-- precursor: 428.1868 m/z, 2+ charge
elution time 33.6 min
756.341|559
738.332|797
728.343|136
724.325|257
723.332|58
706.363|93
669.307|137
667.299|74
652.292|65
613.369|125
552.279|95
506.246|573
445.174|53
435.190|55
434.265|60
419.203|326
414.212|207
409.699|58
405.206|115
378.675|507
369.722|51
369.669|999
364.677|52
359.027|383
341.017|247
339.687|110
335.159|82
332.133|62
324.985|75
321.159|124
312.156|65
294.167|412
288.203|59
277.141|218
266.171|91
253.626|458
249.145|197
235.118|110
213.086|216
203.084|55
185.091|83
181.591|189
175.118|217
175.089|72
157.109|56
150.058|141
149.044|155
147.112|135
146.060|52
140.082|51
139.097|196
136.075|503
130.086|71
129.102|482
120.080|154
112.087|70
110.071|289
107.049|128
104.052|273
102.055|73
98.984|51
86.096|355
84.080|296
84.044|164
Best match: MGDYVDR
Reliability: 0.75
Measured neutral mass: 854.359 Da
Labelled peaks: 175.118: y1; 552.279: y4; 667.299: y5; 724.325: y6; 157.109: y1-H2O; 104.052: immonium M; 112.087: immonium R-NH3; 136.075: immonium Y

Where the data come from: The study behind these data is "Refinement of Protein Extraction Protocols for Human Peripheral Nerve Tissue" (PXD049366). Species: Homo sapiens. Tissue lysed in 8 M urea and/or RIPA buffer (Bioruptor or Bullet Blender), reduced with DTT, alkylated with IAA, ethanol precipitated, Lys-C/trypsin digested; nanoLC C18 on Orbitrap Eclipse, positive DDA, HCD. Recorded for this sample: material: sural nerve tissue, fresh frozen; extract: RIPA buffer then 8 M urea, Bullet Blender; dose: 10000 µg tissue. Enzymatic digestion was performed using trypsin. Fragmentation: HCD; instrument: Orbitrap Eclipse.